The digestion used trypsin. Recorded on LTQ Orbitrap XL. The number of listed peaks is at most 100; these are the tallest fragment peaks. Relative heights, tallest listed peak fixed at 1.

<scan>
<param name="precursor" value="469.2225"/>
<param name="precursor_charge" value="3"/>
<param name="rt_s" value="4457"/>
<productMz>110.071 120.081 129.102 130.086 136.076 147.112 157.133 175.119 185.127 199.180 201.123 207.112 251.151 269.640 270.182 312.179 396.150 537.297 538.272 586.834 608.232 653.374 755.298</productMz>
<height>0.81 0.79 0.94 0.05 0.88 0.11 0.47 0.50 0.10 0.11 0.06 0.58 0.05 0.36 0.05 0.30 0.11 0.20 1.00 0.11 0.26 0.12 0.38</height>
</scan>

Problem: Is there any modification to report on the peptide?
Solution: No, none.

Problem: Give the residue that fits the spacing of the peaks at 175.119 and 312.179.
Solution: For a gap of 137.060, the match is histidine (H), with residue mass 137.059.

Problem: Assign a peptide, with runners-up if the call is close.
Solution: HEEPDFIPEHR (almost certain)

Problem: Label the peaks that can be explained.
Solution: {"Imm-H": 110.071, "Imm-F": 120.081, "y1": 175.119, "y4^2": 269.640, "y2": 312.179, "b3": 396.150, "y4": 538.272, "b5": 608.232, "b6": 755.298}

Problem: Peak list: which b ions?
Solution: b3, b5 and b6.

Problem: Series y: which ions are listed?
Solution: y1, y2 and y4.

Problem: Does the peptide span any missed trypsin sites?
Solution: There are none.